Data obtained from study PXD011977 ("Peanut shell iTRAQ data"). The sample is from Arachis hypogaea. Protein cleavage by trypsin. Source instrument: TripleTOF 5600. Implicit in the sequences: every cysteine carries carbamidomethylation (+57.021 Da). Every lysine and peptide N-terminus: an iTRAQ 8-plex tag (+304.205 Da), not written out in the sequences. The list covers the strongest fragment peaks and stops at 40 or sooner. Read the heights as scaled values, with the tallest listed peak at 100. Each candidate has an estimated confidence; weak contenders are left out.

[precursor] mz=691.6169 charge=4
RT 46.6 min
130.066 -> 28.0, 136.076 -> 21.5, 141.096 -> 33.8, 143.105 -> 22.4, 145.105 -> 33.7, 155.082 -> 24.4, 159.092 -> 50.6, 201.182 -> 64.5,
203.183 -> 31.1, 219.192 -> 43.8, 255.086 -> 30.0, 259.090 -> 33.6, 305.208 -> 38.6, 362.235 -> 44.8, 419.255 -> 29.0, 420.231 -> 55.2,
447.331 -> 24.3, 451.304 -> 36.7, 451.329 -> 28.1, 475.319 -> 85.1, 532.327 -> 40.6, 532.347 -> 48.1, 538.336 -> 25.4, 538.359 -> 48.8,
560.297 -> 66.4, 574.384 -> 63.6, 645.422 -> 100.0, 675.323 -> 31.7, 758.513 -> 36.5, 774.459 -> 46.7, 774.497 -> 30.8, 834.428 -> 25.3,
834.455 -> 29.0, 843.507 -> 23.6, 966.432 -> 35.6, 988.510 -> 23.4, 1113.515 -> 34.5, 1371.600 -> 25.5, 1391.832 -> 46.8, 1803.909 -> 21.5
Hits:
#1 GLVAEWKEEFGSFDFHTR	99%
PTMs: only the fixed ones
Mass error: +3.9 ppm
Matched intensity: 40%
Bonds covered: 11 of 17
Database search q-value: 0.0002
Protein: Amine oxidase domain-containing protein (Ahy_A07g036898, A0A445CHA8)
Location: 84-101
Precursor neutral mass: 2762.438 Da
Assignments:
- 159.092: immonium W
- 362.235: b1
- 447.331: a2
- 475.319: b2
- 560.297: y4
- 574.384: b3
- 645.422: b4
- 675.323: y5
- 774.459: b5
- 966.432: y8
- 1113.515: y9
- 1371.600: y11
- 1803.909: y12